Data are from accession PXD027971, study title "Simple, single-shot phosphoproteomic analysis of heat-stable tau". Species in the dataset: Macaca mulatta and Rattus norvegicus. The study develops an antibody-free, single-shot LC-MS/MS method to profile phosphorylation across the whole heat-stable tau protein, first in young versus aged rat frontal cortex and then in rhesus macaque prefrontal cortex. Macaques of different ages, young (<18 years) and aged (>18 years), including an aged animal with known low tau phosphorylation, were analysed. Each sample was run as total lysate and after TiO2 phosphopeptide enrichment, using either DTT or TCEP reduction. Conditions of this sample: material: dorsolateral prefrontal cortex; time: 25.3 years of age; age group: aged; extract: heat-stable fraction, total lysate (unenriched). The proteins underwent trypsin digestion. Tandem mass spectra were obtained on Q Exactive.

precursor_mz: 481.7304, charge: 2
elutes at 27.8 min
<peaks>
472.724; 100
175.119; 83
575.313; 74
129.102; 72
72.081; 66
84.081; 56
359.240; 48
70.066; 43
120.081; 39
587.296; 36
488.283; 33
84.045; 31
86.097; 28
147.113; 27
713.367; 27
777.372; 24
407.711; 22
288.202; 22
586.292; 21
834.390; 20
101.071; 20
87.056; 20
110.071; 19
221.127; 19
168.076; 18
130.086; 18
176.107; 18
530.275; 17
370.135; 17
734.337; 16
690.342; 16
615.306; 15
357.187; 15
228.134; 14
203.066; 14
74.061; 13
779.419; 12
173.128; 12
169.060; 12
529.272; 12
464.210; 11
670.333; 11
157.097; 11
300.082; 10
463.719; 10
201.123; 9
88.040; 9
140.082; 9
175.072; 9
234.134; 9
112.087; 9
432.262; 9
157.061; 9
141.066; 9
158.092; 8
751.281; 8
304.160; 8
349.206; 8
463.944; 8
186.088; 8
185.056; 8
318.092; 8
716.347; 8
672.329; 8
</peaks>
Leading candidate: QGSDSEALR
Probability: 99%
Other contenders: none in contention
Monoisotopic mass: 961.4465 Da | Bond coverage: 8 of 8 | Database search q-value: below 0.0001 | Measured neutral mass: 961.446 Da
Fragment assignments:
<peaks>
472.724; 100 <p-H2O 2+>
175.119; 83 <y1>
575.313; 74 <y5>
129.102; 72 <n/a>
72.081; 66 <n/a>
84.081; 56 <n/a>
359.240; 48 <y3>
70.066; 43 <n/a>
120.081; 39 <n/a>
587.296; 36 <n/a>
488.283; 33 <y4>
84.045; 31 <immonium E-H2O>
86.097; 28 <immonium L/I>
147.113; 27 <n/a>
713.367; 27 <n/a>
777.372; 24 <y7>
407.711; 22 <n/a>
288.202; 22 <y2>
586.292; 21 <n/a>
834.390; 20 <y8>
101.071; 20 <a1>
87.056; 20 <n/a>
110.071; 19 <n/a>
221.127; 19 <n/a>
168.076; 18 <b2-H2O>
130.086; 18 <n/a>
176.107; 18 <n/a>
530.275; 17 <n/a>
370.135; 17 <b4-H2O>
734.337; 16 <n/a>
690.342; 16 <y6>
615.306; 15 <n/a>
357.187; 15 <n/a>
228.134; 14 <n/a>
203.066; 14 <n/a>
74.061; 13 <n/a>
779.419; 12 <n/a>
173.128; 12 <n/a>
169.060; 12 <b2-NH3>
529.272; 12 <n/a>
464.210; 11 <n/a>
670.333; 11 <n/a>
157.097; 11 <n/a>
300.082; 10 <n/a>
463.719; 10 <n/a>
201.123; 9 <n/a>
88.040; 9 <immonium D>
140.082; 9 <n/a>
175.072; 9 <n/a>
234.134; 9 <n/a>
112.087; 9 <immonium R-NH3>
432.262; 9 <n/a>
157.061; 9 <n/a>
141.066; 9 <n/a>
158.092; 8 <a2>
751.281; 8 <n/a>
304.160; 8 <n/a>
349.206; 8 <n/a>
463.944; 8 <n/a>
186.088; 8 <b2>
185.056; 8 <n/a>
318.092; 8 <n/a>
716.347; 8 <n/a>
672.329; 8 <y6-H2O>
</peaks>